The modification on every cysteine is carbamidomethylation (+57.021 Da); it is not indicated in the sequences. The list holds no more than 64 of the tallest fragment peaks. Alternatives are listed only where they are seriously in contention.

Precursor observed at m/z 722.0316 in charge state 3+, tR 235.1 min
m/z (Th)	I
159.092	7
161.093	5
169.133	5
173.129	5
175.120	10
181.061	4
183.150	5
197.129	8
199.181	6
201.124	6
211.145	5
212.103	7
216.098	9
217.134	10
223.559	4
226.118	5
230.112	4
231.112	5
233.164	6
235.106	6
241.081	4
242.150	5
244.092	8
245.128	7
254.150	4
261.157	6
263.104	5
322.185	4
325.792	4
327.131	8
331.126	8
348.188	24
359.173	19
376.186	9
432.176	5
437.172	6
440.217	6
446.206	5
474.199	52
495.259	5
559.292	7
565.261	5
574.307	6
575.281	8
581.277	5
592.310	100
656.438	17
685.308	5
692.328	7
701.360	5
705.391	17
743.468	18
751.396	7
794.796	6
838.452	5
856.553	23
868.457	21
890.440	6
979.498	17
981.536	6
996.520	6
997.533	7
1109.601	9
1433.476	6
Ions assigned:
261.157,y2
348.188,y3
495.259,y4
592.310,y5
705.391,y6
868.457,y7
996.520,y8
1109.601,y9
432.176,b4
692.328,b6
574.307,y5-18
575.281,y5-17
979.498,y8-17
161.093,a2
331.126,internal SQD
376.186,internal DFL
446.206,internal PFSN
Possible identities:
* TSQDFLFSQLQYLPFSNK via the M+1 peak | fairly confident, 90%
Mods: none; Theoretical neutral mass: 2162.0684 Da; Organism: Homo sapiens; Residues the ladder does not order: T1-D4, F5-L6, F7-Q9, N17-K18

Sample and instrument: Origin (species): Homo sapiens. Colon mucosal biopsies from gastrointestinal healthy rheumatoid arthritis patients were analysed by label-free proteomics to look for inflammatory bowel disease-related changes. This submission holds only the 11 rheumatoid arthritis patients, each biopsy run in technical triplicate; ulcerative colitis and control samples were deposited separately. Sample details: material: colon mucosa biopsy; clinical group: rheumatoid arthritis, gastrointestinal healthy; method: label-free LC-MS/MS, Q Exactive Plus, positive DDA. Cleaved with trypsin. These are HCD spectra.